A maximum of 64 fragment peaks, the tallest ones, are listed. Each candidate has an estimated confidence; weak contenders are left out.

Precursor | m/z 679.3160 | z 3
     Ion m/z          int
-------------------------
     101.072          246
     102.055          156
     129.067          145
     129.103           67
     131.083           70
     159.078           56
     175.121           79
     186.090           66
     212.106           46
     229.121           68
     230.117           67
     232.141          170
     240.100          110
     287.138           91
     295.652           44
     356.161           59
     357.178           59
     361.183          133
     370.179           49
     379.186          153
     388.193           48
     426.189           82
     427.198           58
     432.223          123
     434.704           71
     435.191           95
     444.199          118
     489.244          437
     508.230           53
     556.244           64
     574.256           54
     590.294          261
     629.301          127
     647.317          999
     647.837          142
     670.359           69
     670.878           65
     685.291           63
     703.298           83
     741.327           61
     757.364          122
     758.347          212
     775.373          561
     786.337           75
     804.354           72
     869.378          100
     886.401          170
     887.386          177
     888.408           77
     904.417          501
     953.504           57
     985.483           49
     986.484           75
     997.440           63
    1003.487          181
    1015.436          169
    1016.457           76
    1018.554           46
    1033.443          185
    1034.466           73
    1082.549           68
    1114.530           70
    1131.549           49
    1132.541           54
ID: GAGTSAEETTQVEQGTGAEGR
Est. probability: 99%
Mods: none; Mass error: +8.4 ppm; Backbone bonds with an ion: 17 of 20; Measured neutral mass: 2034.926 Da; Order not shown by the fragments: G1-A2, S5-E7
Ion assignments: 175.12: y1, 232.14: y2, 361.18: y3, 432.22: y4, 489.24: y5, 590.29: y6, 295.65: y6²⁺, 647.32: y7, 775.37: y8, 388.19: y8²⁺, 904.42: y9, 1003.49: y10, 1131.55: y11, 129.07: b2, 186.09: b3, 287.14: b4, 574.26: b7, 703.30: b8, 804.35: b9, 1033.44: b11, 629.30: y7-H2O, 757.36: y8-H2O, 758.35: y8-NH3, 379.19: y8-H2O²⁺, 886.40: y9-H2O, 444.20: y9-NH3²⁺, 985.48: y10-H2O, 1114.53: y11-NH3, 356.16: b5-H2O, 427.20: b6-H2O, 556.24: b7-H2O, 685.29: b8-H2O, 786.34: b9-H2O, 887.39: b10-H2O, 1015.44: b11-H2O, 101.07: a2, 131.08: internal GT-CO, 159.08: internal GT, 212.11: internal TQ-H2O, 229.12: internal VE, 230.12: internal TQ, 357.18: internal QVE, 102.06: E immonium

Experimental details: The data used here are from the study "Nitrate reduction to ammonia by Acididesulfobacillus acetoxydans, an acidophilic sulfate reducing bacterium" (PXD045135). Source species: Acididesulfobacillus acetoxydans. Experimental condition: strain: DSM 29876; material: cells; medium: anoxic basal medium with glycerol and yeast extract; time: mid-exponential phase; treatment: sulfate as electron acceptor (20 mM sulfate). Digest: trypsin. Which instrument and fragmentation? Orbitrap Exploris 480 and HCD.